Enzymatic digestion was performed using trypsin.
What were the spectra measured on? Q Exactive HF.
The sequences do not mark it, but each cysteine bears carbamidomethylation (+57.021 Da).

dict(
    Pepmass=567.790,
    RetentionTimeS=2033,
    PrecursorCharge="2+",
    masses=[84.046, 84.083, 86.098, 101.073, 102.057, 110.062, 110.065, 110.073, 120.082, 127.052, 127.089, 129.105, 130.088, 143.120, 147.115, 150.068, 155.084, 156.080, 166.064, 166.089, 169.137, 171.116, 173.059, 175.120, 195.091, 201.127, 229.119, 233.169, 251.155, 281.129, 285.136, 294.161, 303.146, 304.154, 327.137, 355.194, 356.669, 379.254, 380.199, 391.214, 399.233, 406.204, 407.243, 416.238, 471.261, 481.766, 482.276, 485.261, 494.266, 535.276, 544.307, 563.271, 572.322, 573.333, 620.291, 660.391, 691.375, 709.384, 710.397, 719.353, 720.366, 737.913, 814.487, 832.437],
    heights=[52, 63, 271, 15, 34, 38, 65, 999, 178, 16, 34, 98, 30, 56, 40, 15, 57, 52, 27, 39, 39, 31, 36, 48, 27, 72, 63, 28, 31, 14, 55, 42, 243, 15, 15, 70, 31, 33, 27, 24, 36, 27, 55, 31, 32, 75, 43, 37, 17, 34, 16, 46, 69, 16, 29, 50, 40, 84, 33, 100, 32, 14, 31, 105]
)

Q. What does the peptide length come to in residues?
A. Residue count: 11.

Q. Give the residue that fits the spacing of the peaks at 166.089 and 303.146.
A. The step is 137.057; histidine (H) has residue mass 137.059 and matches it.

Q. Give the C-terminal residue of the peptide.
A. F, that is, phenylalanine.

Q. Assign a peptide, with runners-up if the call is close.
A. GDGPVHGVIHF, 0.99

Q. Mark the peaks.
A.
86.10	Imm-L/I
110.07	Imm-H
120.08	Imm-F
127.09	internal-GP-CO
155.08	internal-GP
166.09	y1+
173.06	b2+
195.09	internal-HG
285.14	y2-H2O+
303.15	y2+
327.14	b4+
355.19	y6++
391.21	internal-GPVH
407.24	internal-HGVI
416.24	y3+
481.77	y9++
485.26	b10++
563.27	b6+
572.32	y5+
620.29	b7+
709.38	y6+
719.35	b8+
832.44	b9+

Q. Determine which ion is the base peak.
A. The ion Imm-H accounts for m/z 110.073: the immonium ion of histidine.